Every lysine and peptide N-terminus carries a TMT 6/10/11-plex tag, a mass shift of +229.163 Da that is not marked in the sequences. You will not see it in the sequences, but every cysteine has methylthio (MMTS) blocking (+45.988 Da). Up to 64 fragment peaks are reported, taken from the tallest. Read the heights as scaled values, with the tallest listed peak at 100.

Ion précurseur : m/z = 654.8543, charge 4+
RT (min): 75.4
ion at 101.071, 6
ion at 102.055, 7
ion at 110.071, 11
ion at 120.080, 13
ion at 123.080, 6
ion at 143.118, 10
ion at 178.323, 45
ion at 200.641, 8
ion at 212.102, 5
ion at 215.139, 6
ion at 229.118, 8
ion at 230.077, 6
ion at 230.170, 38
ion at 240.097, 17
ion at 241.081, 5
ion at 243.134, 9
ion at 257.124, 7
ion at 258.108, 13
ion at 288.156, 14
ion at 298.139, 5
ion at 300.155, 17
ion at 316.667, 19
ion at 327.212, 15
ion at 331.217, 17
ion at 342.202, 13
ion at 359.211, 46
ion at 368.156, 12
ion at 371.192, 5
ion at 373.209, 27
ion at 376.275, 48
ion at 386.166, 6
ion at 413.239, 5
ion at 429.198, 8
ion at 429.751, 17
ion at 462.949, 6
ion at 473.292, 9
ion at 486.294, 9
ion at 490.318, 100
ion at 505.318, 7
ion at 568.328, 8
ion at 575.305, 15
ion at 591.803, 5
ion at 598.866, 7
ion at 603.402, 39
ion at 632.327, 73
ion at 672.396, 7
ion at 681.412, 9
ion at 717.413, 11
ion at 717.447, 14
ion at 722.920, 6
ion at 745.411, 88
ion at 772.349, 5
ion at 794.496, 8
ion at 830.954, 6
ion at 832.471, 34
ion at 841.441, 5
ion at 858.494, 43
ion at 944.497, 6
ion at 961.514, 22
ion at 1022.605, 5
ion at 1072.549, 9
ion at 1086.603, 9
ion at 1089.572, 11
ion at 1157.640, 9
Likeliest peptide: TPM[Oxidation]GIILDALEQQEDNINK
Match confidence: high, 99%
Modified residues: oxidation on M3
Chemical formula: C107[13C]8H192N26[15N]2O38S
Monoisotopic mass: 2615.3882 Da
Error: -0.0 ppm
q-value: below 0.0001
Organism: Mus musculus
Precursor neutral mass: 2615.388 Da
Order not fixed by the main ion series: P2-M3, L7-D8, L10-Q12
Peak identities: 376.275 [y(1) +K], 490.318 [y(2) +N], 603.402 [y(3) +I], 717.447 [y(4) +N], 832.471 [y(5) +D], 961.514 [y(6) +E], 1089.572 [y(7) +Q], 331.217 [b(1) +T], 575.305 [b(3) +PM[Oxidation]], 632.327 [b(4) +G], 745.411 [b(5) +I], 858.494 [b(6) +I], 1086.603 [b(8) +LD], 1157.640 [b(9) +A], 473.292 [y(2)-NH3], 1072.549 [y(7)-NH3], 568.328 [b(4)-CH4SO], 681.412 [b(5)-CH4SO], 794.496 [b(6)-CH4SO], 1022.605 [b(8)-CH4SO], 717.413 [a(5)], 215.139 [LE-CO internal], 229.118 [LD internal], 230.077 [DN internal], 240.097 [EQ-H2O internal], 243.134 [LE internal], 257.124 [QQ internal], 258.108 [EQ internal], 300.155 [LDA internal], 342.202 [ILD internal], 368.156 [EQQ-H2O internal], 371.192 [LEQ internal], 386.166 [EQQ internal], 413.239 [ILDA internal], 429.198 [DALE internal], 101.071 [Imm-Q], 102.055 [Imm-E], 230.170 [tag ion]

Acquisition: The sample originates from Mus musculus. Conditions of this sample: strain: C57BL/6J; material: quadriceps muscle; extract: TiO2 phosphopeptide enrichment (acetyl-lysine flow-through); sex: male; mixed groups: young, aged, aged + Corylin, pooled reference. Proteolytic enzyme: trypsin. The data come from Orbitrap Fusion Lumos.